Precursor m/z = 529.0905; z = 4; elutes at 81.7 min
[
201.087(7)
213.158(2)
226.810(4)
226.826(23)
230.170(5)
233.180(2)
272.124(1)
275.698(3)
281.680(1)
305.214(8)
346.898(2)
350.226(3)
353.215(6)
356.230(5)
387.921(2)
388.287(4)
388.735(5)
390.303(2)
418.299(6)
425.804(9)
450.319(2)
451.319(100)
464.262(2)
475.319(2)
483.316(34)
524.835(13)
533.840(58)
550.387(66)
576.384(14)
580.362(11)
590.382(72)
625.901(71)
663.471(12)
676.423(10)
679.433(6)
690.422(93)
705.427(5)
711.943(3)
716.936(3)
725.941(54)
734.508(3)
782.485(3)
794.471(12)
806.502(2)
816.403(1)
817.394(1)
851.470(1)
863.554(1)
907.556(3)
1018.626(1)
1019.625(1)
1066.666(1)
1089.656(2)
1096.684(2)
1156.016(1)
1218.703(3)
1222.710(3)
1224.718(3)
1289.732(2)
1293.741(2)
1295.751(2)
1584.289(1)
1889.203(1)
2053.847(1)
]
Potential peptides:
1. (tmtpro)-LK(tmtpro)DTLAEALVK(tmtpro) (99%)
Modified residues: a TMTpro tag on the N-terminus, a TMTpro tag on K2 and a TMTpro tag on K11 | Formula: C78[13C]21H172N16[15N]6O26 | Intensity explained: 79% | Backbone bonds with an ion: 10 of 10 | From protein: Adventurous gliding motility protein S (aglS, Q6MPL2) | Organism: Bdellovibrio bacteriovorus | Stretches of unproven order: none
Interpreted peaks: {"201.09": "int. AE", "213.16": "int. LV", "272.12": "int. AEA", "275.70": "y2++", "305.21": "cleaved tag", "390.30": "a1", "418.30": "b1", "425.80": "b2++", "451.32": "y1", "483.32": "b3++", "524.84": "precursor-NH3++++", "533.84": "b4++", "550.39": "y2", "590.38": "b5++", "625.90": "b6++", "663.47": "y3", "690.42": "b7++", "716.94": "b8-H2O++", "725.94": "b8++", "734.51": "y4", "782.49": "b9++", "863.55": "y5", "1066.67": "b4"}

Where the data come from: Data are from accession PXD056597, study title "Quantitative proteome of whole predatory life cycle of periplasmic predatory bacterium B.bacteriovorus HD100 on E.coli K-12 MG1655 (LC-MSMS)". The analysed material came from Bdellovibrio bacteriovorus HD100. Digestion was done with trypsin. The peptides were measured on Orbitrap Fusion Lumos.